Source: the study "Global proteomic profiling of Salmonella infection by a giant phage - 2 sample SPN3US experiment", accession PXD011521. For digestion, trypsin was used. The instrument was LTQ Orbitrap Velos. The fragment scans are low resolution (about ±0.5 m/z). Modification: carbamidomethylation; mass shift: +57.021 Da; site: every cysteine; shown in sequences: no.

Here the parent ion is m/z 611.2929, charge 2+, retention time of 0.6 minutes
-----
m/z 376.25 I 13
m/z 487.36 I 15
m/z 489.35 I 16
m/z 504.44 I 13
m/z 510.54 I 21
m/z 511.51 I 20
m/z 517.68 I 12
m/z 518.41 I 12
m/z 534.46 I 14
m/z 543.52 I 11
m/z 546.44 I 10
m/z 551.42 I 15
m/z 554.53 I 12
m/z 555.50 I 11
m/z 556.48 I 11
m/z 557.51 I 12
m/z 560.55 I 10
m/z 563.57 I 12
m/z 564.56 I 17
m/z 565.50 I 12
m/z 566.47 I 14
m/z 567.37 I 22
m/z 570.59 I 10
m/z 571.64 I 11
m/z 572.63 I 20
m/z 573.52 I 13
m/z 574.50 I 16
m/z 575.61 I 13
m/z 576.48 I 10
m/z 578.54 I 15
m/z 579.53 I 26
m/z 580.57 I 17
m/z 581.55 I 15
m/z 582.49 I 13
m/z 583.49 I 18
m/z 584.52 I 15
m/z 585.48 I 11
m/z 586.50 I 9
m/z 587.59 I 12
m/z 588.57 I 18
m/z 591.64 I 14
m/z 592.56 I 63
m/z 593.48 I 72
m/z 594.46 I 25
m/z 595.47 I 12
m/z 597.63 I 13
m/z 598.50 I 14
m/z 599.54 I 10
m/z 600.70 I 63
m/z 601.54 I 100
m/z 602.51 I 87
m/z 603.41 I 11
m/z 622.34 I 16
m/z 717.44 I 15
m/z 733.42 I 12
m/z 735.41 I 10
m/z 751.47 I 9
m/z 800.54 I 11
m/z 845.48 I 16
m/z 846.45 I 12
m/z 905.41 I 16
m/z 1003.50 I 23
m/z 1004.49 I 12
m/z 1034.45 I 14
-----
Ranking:
#1 AM(+15.99)SAQDLLNSR (confidence 99%)
Modifications: oxidation on M2 | Theoretical neutral mass: 1220.5819 Da | Cleavages seen: 5 of 10 | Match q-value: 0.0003 | Measured neutral mass: 1220.571 Da | Residues the ladder does not order: A1-M2, S3-A4, D6-L7, N9-R11
Ions assigned: 376.25 -> y3 | 489.35 -> y4 | 717.44 -> y6 | 733.42 -> b7 | 845.48 -> y7 | 1003.50 -> y9 | 1004.49 -> y9 isotope